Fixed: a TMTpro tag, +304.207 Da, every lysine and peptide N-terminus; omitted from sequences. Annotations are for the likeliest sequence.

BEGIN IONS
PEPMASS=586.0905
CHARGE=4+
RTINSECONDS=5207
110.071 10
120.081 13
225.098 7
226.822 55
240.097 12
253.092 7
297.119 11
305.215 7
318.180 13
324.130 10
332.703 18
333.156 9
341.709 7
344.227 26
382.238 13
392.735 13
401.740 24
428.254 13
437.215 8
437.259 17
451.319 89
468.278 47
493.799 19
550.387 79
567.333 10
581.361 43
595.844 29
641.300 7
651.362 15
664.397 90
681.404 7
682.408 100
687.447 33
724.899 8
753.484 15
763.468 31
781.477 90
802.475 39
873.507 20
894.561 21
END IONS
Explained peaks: y1 +K = 451.319 | y2 +V = 550.387 | y3 +H = 687.447 | y3²⁺ = 344.227 | y4 +N[+0.9840] = 802.475 | y4²⁺ = 401.740 | y5 +A = 873.507 | y5²⁺ = 437.259 | y6²⁺ +L = 493.799 | y7²⁺ +F = 567.333 | y8²⁺ +G = 595.844 | b1 +Y = 468.278 | b2 +L = 581.361 | b3 +T = 682.408 | b4 +V = 781.477 | b5 +I = 894.561 | y9-NH3²⁺ = 651.362 | b3-H2O = 664.397 | b4-H2O = 763.468 | a4 = 753.484 | N[+0.9840]H-CO internal = 225.098 | N[+0.9840]H internal = 253.092 | GFL internal = 318.180 | AN[+0.9840]H internal = 324.130 | QGF internal = 333.156 | LAN[+0.9840]H internal = 437.215 | imm H = 110.071 | imm F = 120.081 | tag ion = 305.215
Peptide matches:
#1 YLTVIEQGFLAN[+0.9840]HVK (confidence 99%)
Monoisotopic mass: 2340.3339 Da
Error: -0.4 ppm
Share of listed intensity explained: 85%
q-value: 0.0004
Species: Bdellovibrio bacteriovorus
Precursor neutral mass: 2340.333 Da
Residues whose order the peaks leave open: E6-Q7

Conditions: For digestion, trypsin was used. Source instrument: Orbitrap Fusion Lumos.